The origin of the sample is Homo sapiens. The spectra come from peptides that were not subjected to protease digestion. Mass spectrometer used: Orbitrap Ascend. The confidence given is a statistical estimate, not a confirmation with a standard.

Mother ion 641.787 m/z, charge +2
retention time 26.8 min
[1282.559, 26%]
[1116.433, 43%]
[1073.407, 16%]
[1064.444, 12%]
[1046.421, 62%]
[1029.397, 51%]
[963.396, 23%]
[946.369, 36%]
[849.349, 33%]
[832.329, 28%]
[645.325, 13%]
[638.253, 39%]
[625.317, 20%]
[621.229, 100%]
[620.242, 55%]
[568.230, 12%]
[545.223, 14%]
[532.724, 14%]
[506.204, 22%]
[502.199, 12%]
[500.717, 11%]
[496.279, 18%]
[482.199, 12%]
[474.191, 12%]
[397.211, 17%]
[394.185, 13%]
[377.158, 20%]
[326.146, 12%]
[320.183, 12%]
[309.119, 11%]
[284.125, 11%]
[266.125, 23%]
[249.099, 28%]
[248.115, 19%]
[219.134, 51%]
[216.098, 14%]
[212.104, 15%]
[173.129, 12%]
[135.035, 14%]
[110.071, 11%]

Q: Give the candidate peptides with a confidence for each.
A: QHQEDPNNTSL [high, 99%]

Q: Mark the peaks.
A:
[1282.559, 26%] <?>
[1116.433, 43%] <?>
[1073.407, 16%] <?>
[1064.444, 12%] <b9>
[1046.421, 62%] <b9-H2O>
[1029.397, 51%] <?>
[963.396, 23%] <b8>
[946.369, 36%] <b8-NH3>
[849.349, 33%] <b7>
[832.329, 28%] <b7-NH3>
[645.325, 13%] <y6>
[638.253, 39%] <b5>
[625.317, 20%] <?>
[621.229, 100%] <b5-NH3>
[620.242, 55%] <b5-H2O>
[568.230, 12%] <?>
[545.223, 14%] <?>
[532.724, 14%] <b9(2+)>
[506.204, 22%] <b4-NH3>
[502.199, 12%] <?>
[500.717, 11%] <?>
[496.279, 18%] <?>
[482.199, 12%] <b8(2+)>
[474.191, 12%] <?>
[397.211, 17%] <?>
[394.185, 13%] <b3>
[377.158, 20%] <b3-NH3>
[326.146, 12%] <PNN internal>
[320.183, 12%] <y3>
[309.119, 11%] <?>
[284.125, 11%] <?>
[266.125, 23%] <b2>
[249.099, 28%] <b2-NH3>
[248.115, 19%] <b2-H2O>
[219.134, 51%] <y2>
[216.098, 14%] <NT internal>
[212.104, 15%] <PN internal>
[173.129, 12%] <?>
[135.035, 14%] <?>
[110.071, 11%] <H immonium>